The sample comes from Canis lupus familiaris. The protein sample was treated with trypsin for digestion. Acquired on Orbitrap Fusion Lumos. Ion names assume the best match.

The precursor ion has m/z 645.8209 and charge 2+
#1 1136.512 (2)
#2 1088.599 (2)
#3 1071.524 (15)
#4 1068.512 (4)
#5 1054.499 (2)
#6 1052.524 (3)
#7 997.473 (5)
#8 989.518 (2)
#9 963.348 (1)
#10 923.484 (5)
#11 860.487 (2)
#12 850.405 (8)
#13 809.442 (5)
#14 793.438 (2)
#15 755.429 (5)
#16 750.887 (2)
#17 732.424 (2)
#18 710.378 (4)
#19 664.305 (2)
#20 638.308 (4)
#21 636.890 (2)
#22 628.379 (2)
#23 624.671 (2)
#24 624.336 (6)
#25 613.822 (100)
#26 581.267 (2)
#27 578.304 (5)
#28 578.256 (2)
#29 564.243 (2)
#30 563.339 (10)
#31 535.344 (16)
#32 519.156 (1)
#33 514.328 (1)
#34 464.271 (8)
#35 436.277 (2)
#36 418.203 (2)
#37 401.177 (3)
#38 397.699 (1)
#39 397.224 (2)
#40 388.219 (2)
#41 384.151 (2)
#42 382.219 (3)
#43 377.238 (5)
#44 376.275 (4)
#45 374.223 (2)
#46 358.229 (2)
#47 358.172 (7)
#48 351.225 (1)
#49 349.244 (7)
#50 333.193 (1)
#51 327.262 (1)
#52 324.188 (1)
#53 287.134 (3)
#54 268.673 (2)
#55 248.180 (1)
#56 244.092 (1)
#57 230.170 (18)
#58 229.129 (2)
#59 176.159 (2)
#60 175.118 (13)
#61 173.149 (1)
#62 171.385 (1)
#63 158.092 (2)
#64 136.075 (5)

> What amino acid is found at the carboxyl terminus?
R, arginine.

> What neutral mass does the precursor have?
Take the m/z, subtract 1.00728, multiply what remains by 2, and you get 1289.627 Da.

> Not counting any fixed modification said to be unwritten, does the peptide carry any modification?
Yes. To report: a TMT 6/10/11-plex tag on the N-terminus and oxidation on M4.

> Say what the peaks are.
175.118	y1
418.203	y3
581.267	y4
377.238	b1
464.271	b2
563.339	b3
710.378	b4
158.092	y1-NH3
287.134	y2-NH3
401.177	y3-NH3
564.243	y4-NH3
664.305	y5-CH4SO
850.405	y7-CH4SO
809.442	b5-CH4SO
923.484	b6-CH4SO
1052.524	b7-CH4SO
349.244	a1
436.277	a2
535.344	a3
613.822	prec-CH4SO²⁺
136.075	Y immonium
230.170	whole tag

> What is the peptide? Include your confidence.
(+229.16)-FSVM(+15.99)YNER - 99%

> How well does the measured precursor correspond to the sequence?
The calculated m/z equals 645.8211; accordingly, the error equals -0.4 ppm.

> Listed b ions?
b1, b2, b3 and b4.